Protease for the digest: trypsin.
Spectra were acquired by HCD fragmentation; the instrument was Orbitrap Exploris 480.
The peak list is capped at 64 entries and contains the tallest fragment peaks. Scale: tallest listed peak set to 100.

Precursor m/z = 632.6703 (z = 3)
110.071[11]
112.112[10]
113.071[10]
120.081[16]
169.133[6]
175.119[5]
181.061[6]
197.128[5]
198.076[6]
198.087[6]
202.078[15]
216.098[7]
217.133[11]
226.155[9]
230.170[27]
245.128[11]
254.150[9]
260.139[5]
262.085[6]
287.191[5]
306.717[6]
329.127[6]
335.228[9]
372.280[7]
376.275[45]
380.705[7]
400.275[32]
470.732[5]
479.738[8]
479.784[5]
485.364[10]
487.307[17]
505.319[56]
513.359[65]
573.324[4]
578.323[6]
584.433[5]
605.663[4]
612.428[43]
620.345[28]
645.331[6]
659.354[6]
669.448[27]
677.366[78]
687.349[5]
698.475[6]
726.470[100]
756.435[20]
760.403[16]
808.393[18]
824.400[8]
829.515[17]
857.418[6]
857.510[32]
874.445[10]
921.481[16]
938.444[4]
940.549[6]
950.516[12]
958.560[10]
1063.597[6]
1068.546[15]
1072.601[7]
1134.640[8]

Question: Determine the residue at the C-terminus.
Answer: K = lysine.

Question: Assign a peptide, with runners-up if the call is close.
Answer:
  [+229.1629]-GLIVGGMTNM[+15.9949]GDEK[+229.1629] | 99%

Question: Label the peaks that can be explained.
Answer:
* 198.087 = TN-H2O internal
* 216.098 = TN internal
* 230.170 = tag ion
* 262.085 = NM[+15.9949] internal
* 287.191 = b1
* 372.280 = a2
* 376.275 = y1
* 400.275 = b2
* 485.364 = a3
* 487.307 = y2-H2O
* 505.319 = y2
* 513.359 = b3
* 584.433 = a4
* 612.428 = b4
* 620.345 = y3
* 659.354 = y4-H2O
* 669.448 = b5
* 677.366 = y4
* 698.475 = a6
* 726.470 = b6
* 760.403 = y5-CH4SO
* 824.400 = y5
* 829.515 = a7
* 857.510 = b7
* 874.445 = y6-CH4SO
* 938.444 = y6
* 940.549 = b8-H2O
* 958.560 = b8
* 1072.601 = b9

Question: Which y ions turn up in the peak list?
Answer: y1, y2, y3, y4, y5 and y6.

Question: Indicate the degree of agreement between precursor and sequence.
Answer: The calculated m/z equals 632.6705; accordingly, the error equals -0.4 ppm.